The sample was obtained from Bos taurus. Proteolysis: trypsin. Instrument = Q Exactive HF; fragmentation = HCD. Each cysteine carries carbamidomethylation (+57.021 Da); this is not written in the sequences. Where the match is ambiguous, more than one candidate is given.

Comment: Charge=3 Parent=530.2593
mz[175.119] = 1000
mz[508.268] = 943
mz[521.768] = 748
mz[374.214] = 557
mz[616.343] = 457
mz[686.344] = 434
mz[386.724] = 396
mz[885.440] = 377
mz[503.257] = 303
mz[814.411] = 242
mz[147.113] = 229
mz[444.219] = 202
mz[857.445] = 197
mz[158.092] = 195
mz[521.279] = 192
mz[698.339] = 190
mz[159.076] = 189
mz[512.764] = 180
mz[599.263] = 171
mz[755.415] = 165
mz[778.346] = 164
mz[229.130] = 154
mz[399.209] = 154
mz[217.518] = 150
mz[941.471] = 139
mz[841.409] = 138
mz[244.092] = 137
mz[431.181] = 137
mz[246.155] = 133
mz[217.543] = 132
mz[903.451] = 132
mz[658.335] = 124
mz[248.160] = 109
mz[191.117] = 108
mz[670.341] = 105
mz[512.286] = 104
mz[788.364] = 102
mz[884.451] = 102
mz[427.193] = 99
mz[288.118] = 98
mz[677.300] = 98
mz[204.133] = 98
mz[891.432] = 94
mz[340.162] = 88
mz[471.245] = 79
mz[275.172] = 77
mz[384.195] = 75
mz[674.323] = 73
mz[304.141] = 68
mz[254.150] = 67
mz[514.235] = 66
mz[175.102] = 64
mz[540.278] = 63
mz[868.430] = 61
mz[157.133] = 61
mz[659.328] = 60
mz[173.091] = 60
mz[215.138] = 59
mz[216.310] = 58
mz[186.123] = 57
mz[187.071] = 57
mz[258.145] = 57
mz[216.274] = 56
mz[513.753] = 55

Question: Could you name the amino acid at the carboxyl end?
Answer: Arginine (R).

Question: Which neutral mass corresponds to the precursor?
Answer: 1587.756 Da, calculated as (m/z − 1.00728) × 3.

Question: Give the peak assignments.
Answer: y1 (175.119); y3 (399.209); y4 (514.235); y5 (677.300); y6 (778.346); y7 (891.432); b3 (431.181); b6 (698.339); y1-NH3 (158.092); a6 (670.341)

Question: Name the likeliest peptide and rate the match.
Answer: NRCPAVLTYDHSR, 99%

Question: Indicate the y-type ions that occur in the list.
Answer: y1, y3, y4, y5, y6 and y7.